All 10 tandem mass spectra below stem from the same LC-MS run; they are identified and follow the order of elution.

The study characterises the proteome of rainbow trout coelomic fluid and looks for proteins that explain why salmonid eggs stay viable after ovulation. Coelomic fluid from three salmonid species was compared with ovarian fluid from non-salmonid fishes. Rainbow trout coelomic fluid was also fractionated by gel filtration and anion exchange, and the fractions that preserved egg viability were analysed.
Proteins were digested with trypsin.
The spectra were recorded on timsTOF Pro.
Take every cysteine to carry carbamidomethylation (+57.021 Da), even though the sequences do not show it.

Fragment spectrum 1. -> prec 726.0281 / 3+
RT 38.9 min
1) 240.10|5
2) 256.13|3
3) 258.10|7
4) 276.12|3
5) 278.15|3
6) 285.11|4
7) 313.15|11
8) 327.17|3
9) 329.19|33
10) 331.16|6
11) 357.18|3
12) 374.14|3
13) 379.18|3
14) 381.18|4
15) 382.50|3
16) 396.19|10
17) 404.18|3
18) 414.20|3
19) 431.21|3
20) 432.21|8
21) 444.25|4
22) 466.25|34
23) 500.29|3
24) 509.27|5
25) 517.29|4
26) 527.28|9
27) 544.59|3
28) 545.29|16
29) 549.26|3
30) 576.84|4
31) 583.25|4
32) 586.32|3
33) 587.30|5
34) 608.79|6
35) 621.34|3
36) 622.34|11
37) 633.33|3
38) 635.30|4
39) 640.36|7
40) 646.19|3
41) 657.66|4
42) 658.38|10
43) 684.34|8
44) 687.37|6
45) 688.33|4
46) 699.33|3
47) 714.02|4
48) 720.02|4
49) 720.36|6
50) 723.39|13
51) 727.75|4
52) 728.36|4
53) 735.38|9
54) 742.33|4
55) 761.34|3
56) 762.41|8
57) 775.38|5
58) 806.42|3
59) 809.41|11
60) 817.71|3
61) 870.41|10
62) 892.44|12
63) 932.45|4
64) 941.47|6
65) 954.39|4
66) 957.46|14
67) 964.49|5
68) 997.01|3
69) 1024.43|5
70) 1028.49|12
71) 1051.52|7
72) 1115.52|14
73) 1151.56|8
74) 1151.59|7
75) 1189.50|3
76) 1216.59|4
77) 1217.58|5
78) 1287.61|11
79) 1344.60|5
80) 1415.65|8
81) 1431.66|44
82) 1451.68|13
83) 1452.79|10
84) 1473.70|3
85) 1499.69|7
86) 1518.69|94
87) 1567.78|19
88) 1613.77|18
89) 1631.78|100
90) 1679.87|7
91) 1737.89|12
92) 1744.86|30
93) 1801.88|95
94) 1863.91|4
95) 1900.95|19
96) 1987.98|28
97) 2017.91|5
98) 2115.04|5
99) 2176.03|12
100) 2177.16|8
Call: TSSVGIISGSATSASM[Oxidation]TGVHPGR
Estimated confidence: 99%
Elemental formula: C88H150N28O34S | Theoretical neutral mass: 2175.0590 Da | Intensity explained: 70%
Fragment matches:
b3-H2O 258.10
b3 276.12
y3 329.19
int(SSVG) 331.16
b4-H2O 357.18
b5-H2O 414.20
b5 432.21
y4 466.25
a6 517.29
b6-H2O 527.28
b6 545.29
y11-H2O 2+ 549.26
y12 2+ 608.79
y6 622.34
y13-H2O 2+ 635.30
b7-H2O 640.36
b7 658.38
p-H2O 3+ 720.02
p-H2O 3+ isotope 720.36
y7 723.39
y8-CH4SO 806.42
y8 870.41
y19-H2O 2+ 892.44
y9 957.46
y10 1028.49
y11-CH4SO 1051.52
y11 1115.52
y13 1287.61
y15 1431.66
y16 1518.69
y17-CH4SO 1567.78
y17-H2O 1613.77
y17 1631.78
y19-CH4SO 1737.89
y18 1744.86
y19 1801.88
y20 1900.95
y21 1987.98

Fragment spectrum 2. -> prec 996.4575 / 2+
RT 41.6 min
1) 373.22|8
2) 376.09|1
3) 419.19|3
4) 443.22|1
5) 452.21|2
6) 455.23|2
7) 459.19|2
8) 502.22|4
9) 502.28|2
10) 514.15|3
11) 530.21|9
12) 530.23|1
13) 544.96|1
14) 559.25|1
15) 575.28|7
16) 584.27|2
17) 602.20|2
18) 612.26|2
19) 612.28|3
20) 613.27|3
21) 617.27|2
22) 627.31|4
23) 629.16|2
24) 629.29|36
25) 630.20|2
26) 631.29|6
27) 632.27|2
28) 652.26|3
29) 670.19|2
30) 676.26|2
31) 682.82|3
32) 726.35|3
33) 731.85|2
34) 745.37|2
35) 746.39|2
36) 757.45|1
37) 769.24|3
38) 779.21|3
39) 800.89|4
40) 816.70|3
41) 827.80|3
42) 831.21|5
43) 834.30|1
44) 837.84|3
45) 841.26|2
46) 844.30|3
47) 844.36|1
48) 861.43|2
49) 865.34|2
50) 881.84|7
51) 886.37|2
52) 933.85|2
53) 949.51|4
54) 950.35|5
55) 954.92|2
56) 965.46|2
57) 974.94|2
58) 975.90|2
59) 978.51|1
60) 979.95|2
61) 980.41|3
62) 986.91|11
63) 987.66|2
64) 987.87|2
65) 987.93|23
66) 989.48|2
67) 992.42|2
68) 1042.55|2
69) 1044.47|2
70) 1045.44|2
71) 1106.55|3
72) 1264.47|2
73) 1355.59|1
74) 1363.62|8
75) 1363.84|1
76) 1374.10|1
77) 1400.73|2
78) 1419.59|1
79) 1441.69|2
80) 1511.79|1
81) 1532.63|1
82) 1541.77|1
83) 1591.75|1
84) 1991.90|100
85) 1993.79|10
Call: ADQSQVPCGTEM[Oxidation]VTVPTR
Estimated confidence: 90%
Elemental formula: C80H134N24O31S2 | Theoretical neutral mass: 1990.9088 Da | Intensity explained: 25%
Fragment matches:
y3 373.22
int(QSQV) 443.22
a5 502.22
b5 530.23
b6-NH3 612.26
b6 629.29
b7 726.35
y13 2+ 731.85
b8 886.37
p-NH3 2+ 987.93
y10-CH4SO 1042.55
y10 1106.55
y12 1363.62
b13 1419.59

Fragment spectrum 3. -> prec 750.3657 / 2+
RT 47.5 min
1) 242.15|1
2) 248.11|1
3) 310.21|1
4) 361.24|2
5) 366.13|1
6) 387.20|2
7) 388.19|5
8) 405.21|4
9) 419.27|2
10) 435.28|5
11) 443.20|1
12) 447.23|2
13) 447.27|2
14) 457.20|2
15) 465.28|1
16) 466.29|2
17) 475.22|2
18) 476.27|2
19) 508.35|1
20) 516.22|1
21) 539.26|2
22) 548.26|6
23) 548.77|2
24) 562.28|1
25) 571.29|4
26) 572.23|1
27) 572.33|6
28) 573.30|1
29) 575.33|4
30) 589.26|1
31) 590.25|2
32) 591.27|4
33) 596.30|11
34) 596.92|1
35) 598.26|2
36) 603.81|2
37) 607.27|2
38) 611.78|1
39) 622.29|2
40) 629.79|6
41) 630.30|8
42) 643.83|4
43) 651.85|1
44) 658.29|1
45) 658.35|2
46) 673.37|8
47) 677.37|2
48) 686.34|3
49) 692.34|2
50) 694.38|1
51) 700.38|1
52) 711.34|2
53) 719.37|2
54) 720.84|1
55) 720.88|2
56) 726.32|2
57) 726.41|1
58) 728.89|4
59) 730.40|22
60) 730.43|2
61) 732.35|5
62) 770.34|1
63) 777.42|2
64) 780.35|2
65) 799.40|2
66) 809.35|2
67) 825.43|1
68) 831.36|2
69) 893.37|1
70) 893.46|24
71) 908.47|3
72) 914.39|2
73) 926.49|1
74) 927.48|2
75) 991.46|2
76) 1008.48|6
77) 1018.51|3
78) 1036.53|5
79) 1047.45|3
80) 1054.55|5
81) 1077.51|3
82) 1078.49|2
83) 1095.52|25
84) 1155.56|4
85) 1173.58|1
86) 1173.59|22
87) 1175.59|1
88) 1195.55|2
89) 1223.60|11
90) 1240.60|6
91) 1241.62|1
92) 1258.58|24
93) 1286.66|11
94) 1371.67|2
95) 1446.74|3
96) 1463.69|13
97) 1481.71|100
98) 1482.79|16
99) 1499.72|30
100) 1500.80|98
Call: QLYSDYGTHFIR
Estimated confidence: 99%
Elemental formula: C69H98N18O20 | Theoretical neutral mass: 1498.7205 Da | Intensity explained: 34%
Fragment matches:
b2 242.15
int(YSD) 366.13
b3-H2O 387.20
b3-NH3 388.19
b3 405.21
y3 435.28
y7 2+ 447.23
b4-NH3 475.22
y9-H2O 2+ 539.26
y9 2+ 548.26
y4 572.33
b5-H2O 589.26
b5-NH3 590.25
b10-NH3 2+ 598.26
b5 607.27
y10 2+ 629.79
y10 2+ isotope 630.30
y5 673.37
y11 2+ 686.34
y6 730.40
b6 770.34
b7-H2O 809.35
y7 893.46
y8-NH3 991.46
y8 1008.48
b9-H2O 1047.45
y9-H2O 1077.51
y9-NH3 1078.49
y9 1095.52
y10 1258.58
y11 1371.67
p 1499.72

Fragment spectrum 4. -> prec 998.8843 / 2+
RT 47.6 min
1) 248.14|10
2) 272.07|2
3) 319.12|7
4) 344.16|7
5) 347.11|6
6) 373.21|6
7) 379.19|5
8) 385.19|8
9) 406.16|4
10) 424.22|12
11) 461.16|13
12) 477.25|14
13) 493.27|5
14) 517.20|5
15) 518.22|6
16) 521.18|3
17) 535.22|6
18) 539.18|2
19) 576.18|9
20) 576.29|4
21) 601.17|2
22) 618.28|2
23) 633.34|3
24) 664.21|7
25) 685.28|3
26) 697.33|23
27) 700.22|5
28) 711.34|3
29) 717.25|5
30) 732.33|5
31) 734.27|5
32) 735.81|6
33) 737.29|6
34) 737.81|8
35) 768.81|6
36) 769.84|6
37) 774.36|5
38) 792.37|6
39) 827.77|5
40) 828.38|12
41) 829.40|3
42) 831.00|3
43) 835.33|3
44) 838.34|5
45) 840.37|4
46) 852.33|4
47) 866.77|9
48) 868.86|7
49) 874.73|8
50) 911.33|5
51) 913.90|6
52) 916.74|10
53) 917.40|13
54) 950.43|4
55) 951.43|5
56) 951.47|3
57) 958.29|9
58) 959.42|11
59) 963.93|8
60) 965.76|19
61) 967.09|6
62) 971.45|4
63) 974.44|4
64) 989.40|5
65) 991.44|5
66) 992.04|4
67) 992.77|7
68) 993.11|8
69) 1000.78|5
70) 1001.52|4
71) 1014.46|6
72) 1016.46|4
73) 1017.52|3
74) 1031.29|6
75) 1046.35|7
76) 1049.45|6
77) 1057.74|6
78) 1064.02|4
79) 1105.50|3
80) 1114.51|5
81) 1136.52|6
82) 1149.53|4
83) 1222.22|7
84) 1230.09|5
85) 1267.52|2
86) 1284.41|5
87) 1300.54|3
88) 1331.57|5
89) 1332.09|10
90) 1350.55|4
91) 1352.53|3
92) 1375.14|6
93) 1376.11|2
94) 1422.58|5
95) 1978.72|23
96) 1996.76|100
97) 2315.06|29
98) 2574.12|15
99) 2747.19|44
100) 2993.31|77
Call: CWNDASCSTSMGYVCAK
Estimated confidence: 90%
Elemental formula: C80H121N23O29S4 | Theoretical neutral mass: 1995.7583 Da | Intensity explained: 23%
Fragment matches:
a2 319.12
b2 347.11
b3 461.16
y4 477.25
b4 576.18
y6 697.33
y14 2+ 768.81
y7 828.38
y9 1016.46
y12 1350.55
p 1996.76

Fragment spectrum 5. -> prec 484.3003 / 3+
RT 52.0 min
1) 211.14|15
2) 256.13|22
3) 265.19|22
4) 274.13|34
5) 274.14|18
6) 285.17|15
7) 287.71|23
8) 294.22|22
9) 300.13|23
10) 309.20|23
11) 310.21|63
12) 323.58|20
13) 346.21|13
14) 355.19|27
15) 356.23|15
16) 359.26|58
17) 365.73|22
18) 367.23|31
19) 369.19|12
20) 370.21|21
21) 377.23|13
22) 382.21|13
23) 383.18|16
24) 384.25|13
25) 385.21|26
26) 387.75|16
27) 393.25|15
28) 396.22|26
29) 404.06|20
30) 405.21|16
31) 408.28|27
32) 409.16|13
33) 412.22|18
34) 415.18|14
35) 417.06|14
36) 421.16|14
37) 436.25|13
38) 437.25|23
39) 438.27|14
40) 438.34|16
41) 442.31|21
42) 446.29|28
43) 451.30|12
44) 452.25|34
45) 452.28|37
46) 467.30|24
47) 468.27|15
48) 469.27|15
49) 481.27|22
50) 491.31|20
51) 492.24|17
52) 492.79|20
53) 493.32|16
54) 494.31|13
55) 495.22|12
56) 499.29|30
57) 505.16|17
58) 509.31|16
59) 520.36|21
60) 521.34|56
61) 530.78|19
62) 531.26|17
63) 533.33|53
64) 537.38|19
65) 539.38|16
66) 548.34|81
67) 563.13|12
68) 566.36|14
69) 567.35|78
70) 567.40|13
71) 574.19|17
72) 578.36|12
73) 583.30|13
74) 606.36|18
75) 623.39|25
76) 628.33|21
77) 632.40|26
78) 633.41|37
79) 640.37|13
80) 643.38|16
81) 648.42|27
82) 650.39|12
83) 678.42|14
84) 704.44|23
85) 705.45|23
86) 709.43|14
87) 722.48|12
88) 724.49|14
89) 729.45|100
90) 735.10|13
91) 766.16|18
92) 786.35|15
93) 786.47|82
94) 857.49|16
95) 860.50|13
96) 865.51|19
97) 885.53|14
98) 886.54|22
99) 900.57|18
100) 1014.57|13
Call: QVKPLVGPVSSVLK
Estimated confidence: 99%
Elemental formula: C67H119N17O18 | Theoretical neutral mass: 1449.8919 Da | Intensity explained: 29%
Fragment matches:
int(PLV) 310.21
b3 356.23
y3 359.26
int(PLVG) 367.23
b4-NH3 436.25
y4 446.29
y10-NH3 2+ 491.31
b10-H2O 2+ 494.31
y5 533.33
y11 2+ 548.34
b5 566.36
y6 632.40
b7-H2O 704.44
y7 729.45
y8 786.47
y9 885.53
b9-H2O 900.57

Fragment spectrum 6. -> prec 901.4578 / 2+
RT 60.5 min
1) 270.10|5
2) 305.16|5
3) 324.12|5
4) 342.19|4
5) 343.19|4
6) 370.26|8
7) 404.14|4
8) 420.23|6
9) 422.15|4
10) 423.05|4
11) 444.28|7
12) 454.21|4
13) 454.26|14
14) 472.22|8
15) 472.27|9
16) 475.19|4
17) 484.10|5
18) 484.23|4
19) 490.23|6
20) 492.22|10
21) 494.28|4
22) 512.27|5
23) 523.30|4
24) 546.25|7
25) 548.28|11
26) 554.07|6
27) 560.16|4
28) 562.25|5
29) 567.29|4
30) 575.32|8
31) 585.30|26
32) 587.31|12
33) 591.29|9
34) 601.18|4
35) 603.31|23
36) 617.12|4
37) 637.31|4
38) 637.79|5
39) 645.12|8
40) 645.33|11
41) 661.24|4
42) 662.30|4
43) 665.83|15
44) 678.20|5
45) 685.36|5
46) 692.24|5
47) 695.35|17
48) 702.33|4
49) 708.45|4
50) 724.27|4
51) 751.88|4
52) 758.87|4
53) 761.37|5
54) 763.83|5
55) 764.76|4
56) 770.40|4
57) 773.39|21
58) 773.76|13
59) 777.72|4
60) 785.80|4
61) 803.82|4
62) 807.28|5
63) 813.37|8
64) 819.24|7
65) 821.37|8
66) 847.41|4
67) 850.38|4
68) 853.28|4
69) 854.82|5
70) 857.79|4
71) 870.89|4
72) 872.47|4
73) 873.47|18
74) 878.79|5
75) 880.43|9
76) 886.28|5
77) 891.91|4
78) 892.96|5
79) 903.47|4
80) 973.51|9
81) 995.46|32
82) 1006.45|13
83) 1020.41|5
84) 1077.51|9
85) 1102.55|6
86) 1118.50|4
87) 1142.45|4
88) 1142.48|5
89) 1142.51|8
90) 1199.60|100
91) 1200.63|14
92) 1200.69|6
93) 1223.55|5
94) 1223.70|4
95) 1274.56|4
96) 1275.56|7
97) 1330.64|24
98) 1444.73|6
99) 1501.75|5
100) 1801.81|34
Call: TLSGLMPETVQVQENR
Estimated confidence: 99%
Elemental formula: C75H128N22O27S | Theoretical neutral mass: 1800.9040 Da | Intensity explained: 36%
Fragment matches:
a5 444.28
b5-H2O 454.26
b5 472.27
y4 546.25
a6 575.32
b6-H2O 585.30
y10-H2O 2+ 591.29
b6 603.31
y5 645.33
y11 2+ 665.83
y6 773.39
y7 872.47
p-NH3 2+ 892.96
y8 973.51
y9 1102.55
y10 1199.60
y11 1330.64

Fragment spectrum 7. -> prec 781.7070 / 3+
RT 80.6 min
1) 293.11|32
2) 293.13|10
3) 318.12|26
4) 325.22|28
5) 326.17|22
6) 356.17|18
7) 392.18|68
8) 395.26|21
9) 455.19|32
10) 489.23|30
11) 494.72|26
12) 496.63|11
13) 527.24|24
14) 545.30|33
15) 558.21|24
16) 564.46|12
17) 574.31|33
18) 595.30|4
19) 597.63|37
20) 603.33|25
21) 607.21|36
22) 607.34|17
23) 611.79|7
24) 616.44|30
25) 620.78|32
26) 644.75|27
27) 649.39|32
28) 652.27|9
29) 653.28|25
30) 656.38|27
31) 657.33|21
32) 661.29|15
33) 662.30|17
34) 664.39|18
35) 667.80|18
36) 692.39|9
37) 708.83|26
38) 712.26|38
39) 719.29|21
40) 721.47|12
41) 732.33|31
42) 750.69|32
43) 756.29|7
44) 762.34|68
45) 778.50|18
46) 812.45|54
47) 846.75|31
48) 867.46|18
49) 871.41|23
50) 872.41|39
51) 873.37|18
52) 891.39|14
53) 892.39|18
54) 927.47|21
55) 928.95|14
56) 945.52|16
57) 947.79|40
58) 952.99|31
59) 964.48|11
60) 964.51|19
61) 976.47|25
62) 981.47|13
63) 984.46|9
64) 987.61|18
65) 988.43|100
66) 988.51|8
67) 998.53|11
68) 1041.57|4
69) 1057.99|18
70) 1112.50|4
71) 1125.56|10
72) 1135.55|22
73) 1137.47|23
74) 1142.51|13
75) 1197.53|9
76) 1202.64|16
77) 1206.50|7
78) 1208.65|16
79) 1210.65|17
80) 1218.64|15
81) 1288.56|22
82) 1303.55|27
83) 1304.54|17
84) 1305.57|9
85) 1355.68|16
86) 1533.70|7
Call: YEVPIPLDLPAM[Oxidation]PETEENNR
Estimated confidence: 99%
Elemental formula: C102H159N25O36S | Theoretical neutral mass: 2342.1100 Da | Intensity explained: 33%
Fragment matches:
b2 293.11
b3 392.18
b4 489.23
y8 2+ 494.72
int(PLDLPA) 607.34
int(PIPLDL) 649.39
y11 2+ 652.27
y5 661.29
y12 2+ 708.83
y6 762.34
b7 812.45
y15 2+ 871.41
y7-H2O 873.37
y7 891.39
b8 927.47
y17 2+ 976.47
y8 988.43
y10 1206.50
b11 1208.65
y11 1303.55
b12 1355.68

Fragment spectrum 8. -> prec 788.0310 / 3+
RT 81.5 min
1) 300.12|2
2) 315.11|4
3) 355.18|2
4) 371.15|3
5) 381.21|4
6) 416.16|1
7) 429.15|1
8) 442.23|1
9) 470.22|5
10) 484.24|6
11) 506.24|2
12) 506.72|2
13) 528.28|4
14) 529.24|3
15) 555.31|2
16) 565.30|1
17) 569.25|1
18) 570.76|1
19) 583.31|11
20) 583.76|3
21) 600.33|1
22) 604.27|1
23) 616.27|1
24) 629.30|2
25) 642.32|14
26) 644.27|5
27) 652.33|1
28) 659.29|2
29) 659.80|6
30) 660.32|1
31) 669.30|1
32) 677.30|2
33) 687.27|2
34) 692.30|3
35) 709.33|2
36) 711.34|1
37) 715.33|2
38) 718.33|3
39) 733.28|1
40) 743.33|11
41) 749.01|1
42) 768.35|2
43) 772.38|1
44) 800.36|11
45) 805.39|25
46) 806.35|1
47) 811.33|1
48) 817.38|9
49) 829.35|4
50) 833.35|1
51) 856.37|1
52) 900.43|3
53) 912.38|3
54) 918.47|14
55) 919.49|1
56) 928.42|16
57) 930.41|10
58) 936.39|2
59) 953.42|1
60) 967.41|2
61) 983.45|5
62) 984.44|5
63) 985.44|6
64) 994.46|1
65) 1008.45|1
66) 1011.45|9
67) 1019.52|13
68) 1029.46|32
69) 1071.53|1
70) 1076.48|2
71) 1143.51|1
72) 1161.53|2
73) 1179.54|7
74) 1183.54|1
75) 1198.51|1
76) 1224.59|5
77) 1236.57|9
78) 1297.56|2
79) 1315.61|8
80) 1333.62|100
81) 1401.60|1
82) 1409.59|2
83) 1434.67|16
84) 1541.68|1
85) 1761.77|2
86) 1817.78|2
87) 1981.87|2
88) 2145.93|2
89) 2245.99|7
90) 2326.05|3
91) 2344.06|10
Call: VPDSAICGQTPGCTLYNFFSK
Estimated confidence: 99%
Elemental formula: C104H156N26O33S2 | Theoretical neutral mass: 2361.0770 Da | Intensity explained: 72%
Fragment matches:
int(PDS) 300.12
int(PGC) 315.11
int(PDSA) 371.15
y3 381.21
int(TPGC) 416.16
a5 442.23
b5 470.22
int(PDSAI) 484.24
y4 528.28
int(PGCTL) 529.24
a6 555.31
b6-H2O 565.30
b6 583.31
y5 642.32
int(PDSAIC) 644.27
int(PGCTLY) 692.30
b7 743.33
b8 800.36
y6 805.39
y7 918.47
b9 928.42
b10-H2O 1011.45
y8 1019.52
b10 1029.46
y9-H2O 1161.53
y9 1179.54
b12 1183.54
y10 1236.57
y11-H2O 1315.61
y11 1333.62
y12 1434.67
y15-H2O 1761.77
b17-NH3 1817.78
b18 1981.87
y20-NH3 2245.99

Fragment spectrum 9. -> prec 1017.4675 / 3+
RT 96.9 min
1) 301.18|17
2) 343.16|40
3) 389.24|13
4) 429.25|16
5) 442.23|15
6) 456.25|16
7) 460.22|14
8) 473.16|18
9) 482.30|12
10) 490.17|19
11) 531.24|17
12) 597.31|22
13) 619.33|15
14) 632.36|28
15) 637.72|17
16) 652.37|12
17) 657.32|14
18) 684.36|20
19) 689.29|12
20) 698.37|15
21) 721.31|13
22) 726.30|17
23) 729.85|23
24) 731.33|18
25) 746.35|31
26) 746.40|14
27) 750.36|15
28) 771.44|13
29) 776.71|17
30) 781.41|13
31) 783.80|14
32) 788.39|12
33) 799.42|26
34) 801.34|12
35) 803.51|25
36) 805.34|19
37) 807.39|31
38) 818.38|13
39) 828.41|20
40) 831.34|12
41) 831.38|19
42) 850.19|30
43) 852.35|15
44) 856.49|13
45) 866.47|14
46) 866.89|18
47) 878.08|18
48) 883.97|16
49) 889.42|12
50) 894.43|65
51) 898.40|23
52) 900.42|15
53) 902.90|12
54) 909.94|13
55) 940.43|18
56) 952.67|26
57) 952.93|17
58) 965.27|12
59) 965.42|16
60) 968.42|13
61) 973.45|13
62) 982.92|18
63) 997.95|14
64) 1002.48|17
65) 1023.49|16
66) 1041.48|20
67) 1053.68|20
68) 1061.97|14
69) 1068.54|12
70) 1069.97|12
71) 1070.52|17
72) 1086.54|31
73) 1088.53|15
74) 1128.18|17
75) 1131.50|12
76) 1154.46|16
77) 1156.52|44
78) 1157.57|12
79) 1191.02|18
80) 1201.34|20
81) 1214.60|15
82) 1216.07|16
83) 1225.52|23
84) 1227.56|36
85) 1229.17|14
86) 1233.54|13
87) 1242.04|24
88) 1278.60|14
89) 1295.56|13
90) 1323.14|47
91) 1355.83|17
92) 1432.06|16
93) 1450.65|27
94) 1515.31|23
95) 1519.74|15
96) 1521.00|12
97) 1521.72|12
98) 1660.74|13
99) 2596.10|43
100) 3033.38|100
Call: LNDILTEMGVTDAFSDTADFSGMTEELK
Estimated confidence: 90%
Elemental formula: C130H204N30O50S2 | Theoretical neutral mass: 3049.3784 Da | Intensity explained: 23%
Fragment matches:
b3 343.16
y3 389.24
b4 456.25
y5 619.33
b6-H2O 652.37
y6 750.36
b7-H2O 781.41
b7 799.42
y7 807.39
y8 894.43
y18 2+ 982.92
y9-H2O 1023.49
y9 1041.48
b10-H2O 1068.54
b10 1086.54
y10 1156.52
y22 2+ 1191.02
y11 1227.56
y15-NH3 1660.74

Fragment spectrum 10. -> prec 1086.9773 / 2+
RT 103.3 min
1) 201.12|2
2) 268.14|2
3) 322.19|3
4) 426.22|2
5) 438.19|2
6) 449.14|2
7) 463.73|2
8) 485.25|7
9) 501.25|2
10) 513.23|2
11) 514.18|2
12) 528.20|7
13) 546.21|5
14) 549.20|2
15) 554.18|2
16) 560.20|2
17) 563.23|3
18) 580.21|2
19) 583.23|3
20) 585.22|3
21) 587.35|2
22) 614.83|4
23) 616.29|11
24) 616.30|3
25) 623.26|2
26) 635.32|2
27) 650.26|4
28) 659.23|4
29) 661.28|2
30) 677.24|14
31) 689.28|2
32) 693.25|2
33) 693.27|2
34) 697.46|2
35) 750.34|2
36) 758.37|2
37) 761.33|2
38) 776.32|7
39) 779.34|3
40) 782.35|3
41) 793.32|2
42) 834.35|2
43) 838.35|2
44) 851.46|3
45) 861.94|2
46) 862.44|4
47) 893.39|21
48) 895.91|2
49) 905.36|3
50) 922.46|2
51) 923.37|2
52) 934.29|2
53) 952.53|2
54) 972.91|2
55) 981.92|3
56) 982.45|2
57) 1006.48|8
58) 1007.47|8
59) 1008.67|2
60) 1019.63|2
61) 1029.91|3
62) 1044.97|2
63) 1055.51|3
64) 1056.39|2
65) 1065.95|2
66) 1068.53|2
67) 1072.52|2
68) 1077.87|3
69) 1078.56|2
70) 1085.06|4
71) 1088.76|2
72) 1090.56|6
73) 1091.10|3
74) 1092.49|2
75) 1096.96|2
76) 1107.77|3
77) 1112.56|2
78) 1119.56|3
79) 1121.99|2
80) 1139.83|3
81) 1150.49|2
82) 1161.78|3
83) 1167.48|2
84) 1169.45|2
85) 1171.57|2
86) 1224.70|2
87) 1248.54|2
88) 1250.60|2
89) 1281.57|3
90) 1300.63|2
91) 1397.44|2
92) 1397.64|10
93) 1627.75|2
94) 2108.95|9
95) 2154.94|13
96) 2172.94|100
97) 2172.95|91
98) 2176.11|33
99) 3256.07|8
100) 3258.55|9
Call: DLDSDMVM[Oxidation]MLINYMYFR
Estimated confidence: 90%
Not ruled out: DLDSDMVMM[Oxidation]LINYMYFR (confidence 10%)
These differ only in where the modification sits.
Elemental formula: C95H145N21O29S4 | Theoretical neutral mass: 2171.9400 Da | Intensity explained: 39%
Fragment matches, taking the likeliest candidate:
y2 322.19
int(DSDM) 449.14
y3 485.25
b5-H2O 528.20
b5 546.21
y4 616.29
b6-H2O 659.23
b6 677.24
b7 776.32
y5 779.34
y6 893.39
y15 2+ 972.91
y7 1006.48
y8 1119.56
b10 1167.48
y9 1250.60
y10 1397.64
y12 1627.75
p 2172.94